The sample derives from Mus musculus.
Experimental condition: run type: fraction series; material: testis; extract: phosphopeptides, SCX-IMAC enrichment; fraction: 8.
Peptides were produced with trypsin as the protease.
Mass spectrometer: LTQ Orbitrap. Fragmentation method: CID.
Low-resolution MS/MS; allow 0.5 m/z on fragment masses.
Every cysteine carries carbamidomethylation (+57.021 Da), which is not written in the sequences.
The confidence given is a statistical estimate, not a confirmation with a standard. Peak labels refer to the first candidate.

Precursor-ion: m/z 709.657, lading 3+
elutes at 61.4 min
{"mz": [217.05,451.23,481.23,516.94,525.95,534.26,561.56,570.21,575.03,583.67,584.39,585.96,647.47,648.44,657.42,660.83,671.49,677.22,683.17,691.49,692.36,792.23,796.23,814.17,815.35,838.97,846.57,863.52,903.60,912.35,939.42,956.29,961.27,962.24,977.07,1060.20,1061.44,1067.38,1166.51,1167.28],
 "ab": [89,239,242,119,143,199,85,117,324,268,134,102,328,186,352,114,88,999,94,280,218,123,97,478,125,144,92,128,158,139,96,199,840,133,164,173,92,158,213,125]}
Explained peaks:
451.23,y(3) +FER
647.47,y(5) +PV
814.17,y(6) +S[Phospho]
961.27,y(7) +F
481.23,y(7)(2+)
1060.20,y(8) +V
956.29,y(15)(2+)
217.05,b(2) +SE
792.23,b(7)
939.42,b(8) +F
1067.38,b(9) +Q
534.26,b(9)(2+)
1166.51,b(10) +V
583.67,b(10)(2+)
657.42,b(11)(2+) +F
838.97,b(14)(2+) +S[Phospho]PV
912.35,b(15)(2+) +F
977.07,b(16)(2+) +E
796.23,y(6)-H2O
903.60,b(15)-H2O(2+)
863.52,b(15)-H3PO4(2+) or y(7)-H3PO4
677.22,p-H3PO4(3+)
815.35,y(6)+i
962.24,y(7)+i
What it could be:
1. SEAKDNFFQVFS[Phospho]PVFER [0.99]
PTMs: phosphorylation on S12 | Molecular formula: C95H136N23O31P | Theoretical neutral mass: 2125.9510 Da | Intensity explained: 72% | Bond coverage: 10 of 16 | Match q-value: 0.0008 | From protein: DnaJ homolog subfamily C member 2 (Dnajc2, P54103) | Residues: 172-188 | Measured neutral mass: 2125.949 Da